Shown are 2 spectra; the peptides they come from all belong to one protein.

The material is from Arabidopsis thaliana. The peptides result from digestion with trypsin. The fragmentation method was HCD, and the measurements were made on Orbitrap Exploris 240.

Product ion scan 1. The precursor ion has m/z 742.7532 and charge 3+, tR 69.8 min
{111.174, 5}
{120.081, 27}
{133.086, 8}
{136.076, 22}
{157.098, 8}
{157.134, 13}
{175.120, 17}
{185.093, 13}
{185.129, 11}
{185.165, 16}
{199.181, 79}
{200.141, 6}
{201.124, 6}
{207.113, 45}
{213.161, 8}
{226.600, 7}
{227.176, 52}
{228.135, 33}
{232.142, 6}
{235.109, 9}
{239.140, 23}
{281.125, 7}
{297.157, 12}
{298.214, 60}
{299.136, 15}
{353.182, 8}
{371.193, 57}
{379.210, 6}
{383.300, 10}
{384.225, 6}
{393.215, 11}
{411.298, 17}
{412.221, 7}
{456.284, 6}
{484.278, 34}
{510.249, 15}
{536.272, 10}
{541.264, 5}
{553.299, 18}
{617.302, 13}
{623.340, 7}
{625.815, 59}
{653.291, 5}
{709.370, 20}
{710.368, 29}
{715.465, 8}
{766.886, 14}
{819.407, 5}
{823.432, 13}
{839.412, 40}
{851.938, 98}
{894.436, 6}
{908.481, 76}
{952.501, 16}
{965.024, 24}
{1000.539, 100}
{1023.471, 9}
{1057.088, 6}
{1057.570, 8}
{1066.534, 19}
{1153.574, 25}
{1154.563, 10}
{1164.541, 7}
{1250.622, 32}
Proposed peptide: IIAILGLDELSEEDRLTVAR
Match probability: 99%
Lower-ranked matches: n/a
Fragment ions: 175.120 = y1, 715.465 = y6, 709.370 = y12++, 766.886 = y13++, 823.432 = y14++, 851.938 = y15++, 908.481 = y16++, 965.024 = y17++, 1000.539 = y18++, 1057.088 = y19++, 227.176 = b2, 298.214 = b3, 411.298 = b4, 536.272 = y9-NH3++, 199.181 = a2, 157.134 = int(IA-CO), 185.129 = int(IA), 201.124 = int(LS)

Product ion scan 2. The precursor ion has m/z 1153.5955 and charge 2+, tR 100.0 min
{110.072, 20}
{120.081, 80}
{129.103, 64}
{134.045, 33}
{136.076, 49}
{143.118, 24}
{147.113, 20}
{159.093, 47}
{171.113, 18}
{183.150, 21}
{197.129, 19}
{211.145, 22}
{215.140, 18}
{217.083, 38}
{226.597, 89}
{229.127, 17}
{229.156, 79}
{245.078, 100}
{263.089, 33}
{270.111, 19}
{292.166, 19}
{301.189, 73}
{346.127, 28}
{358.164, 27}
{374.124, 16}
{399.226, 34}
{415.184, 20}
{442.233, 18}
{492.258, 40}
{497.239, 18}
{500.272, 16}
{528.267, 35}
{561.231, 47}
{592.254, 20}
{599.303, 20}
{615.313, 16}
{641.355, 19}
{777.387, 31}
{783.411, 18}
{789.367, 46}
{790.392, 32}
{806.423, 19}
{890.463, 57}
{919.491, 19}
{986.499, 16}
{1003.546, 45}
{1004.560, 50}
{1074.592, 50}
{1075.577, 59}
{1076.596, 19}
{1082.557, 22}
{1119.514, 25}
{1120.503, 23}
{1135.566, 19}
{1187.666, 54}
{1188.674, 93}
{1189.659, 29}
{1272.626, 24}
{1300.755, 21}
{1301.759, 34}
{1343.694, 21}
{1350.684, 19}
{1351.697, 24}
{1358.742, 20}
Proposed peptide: YKELQDIIAILGLDELSEED
Match probability: 99%
Lower-ranked matches: n/a
Fragment ions: 134.045 = y1, 263.089 = y2, 592.254 = y5, 1119.514 = y10, 292.166 = b2, 777.387 = b6, 890.463 = b7, 1003.546 = b8, 1074.592 = b9, 1187.666 = b10, 1300.755 = b11, 245.078 = y2-H2O, 374.124 = y3-H2O, 346.127 = int(SEE), 358.164 = int(LDE), 399.226 = int(LGLD), 415.184 = int(GLDE), 136.076 = imm Y

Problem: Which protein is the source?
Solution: ATP synthase subunit beta, chloroplastic (atpB, P19366).

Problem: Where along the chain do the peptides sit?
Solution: YKELQDIIAILGLDELSEED (398-417), IIAILGLDELSEEDRLTVAR (404-423).

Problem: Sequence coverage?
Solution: 26 of 498 residues; coverage 5%.